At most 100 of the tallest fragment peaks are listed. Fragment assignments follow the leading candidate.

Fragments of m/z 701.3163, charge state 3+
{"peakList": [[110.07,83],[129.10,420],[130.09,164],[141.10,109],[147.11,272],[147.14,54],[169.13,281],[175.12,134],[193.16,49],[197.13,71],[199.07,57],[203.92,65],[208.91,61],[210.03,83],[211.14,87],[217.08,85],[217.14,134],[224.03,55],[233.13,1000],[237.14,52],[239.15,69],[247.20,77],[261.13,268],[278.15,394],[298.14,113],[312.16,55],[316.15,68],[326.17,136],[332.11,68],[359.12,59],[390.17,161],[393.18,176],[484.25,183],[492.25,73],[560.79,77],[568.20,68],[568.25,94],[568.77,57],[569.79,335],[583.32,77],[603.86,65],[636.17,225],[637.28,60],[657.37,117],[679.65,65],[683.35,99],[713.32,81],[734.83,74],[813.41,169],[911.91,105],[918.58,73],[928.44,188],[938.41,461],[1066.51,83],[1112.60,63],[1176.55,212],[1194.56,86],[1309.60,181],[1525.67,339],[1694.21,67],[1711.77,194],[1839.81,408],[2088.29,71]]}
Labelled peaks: y1-H2O = 129.10; y1-NH3 = 130.09; y1 = 147.11; b2-CH4SO = 197.13; int. ES-H2O = 199.07; int. ES = 217.08; a2 = 233.13; b2 = 261.13; y2 = 278.15; int. ESV-H2O = 298.14; int. ESV = 316.15; b3-CH4SO = 326.17; int. TDN(+0.98) = 332.11; int. DN(+0.98)Q = 359.12; b3 = 390.17; y3 = 393.18; y4 = 492.25; precursor-CH4SO(3+) = 679.65; y16-H2O(2+) = 911.91; y8 = 938.41; y9 = 1066.51; y10-H2O = 1176.55; y10 = 1194.56; y11 = 1309.60; y13 = 1525.67; y15 = 1711.77
Assignment: M(+15.99)IESVTDN(+0.98)QKSTEEVDMK via the M+1 peak 0.90
Formula: C84H141N21O37S2; Calculated mass: 2099.9239 Da; Intensity explained: 56%; Backbone bonds with an ion: 11 of 17; Protein's organism: Homo sapiens; Neutral mass: 2100.927 Da (M+1 peak)

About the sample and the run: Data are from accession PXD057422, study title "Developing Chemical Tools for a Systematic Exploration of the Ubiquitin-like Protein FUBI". Taxon: Homo sapiens. Recorded for this sample: strain: HEK293T; material: cell lysate pulldown; extract: neutravidin affinity pulldown. The peptides result from digestion with trypsin. Acquired on Orbitrap Exploris 480. Processing: isotope clusters collapsed and converted to charge 1; other peaks left as measured.